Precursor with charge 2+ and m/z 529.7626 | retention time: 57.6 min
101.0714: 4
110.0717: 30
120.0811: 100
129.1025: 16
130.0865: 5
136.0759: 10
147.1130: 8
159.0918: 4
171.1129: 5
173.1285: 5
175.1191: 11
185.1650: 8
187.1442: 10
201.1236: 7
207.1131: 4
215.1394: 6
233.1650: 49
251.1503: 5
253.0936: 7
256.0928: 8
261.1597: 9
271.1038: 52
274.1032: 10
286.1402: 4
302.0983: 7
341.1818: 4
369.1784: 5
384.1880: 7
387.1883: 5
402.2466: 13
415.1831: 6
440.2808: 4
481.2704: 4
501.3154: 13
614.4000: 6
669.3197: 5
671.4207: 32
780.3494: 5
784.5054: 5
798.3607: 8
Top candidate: FLEGDLIHD, 98%
Modified residues: none; Molecular formula: C48H71N11O16; Mass error: +2.5 ppm; Taxon: Drosophila melanogaster; Neutral mass: 1057.511 Da
Ions assigned:
- 271.10: y2
- 384.19: y3
- 669.32: y6
- 798.36: y7
- 261.16: b2
- 253.09: y2-H2O
- 780.35: y7-H2O
- 233.17: a2
- 251.15: IH internal
- 286.14: GDL internal
- 302.10: EGD internal
- 415.18: LEGD internal
- 110.07: immonium H
- 120.08: immonium F

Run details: Biological source: Drosophila melanogaster. Protease: trypsin. Instrument = Q Exactive; fragmentation = HCD.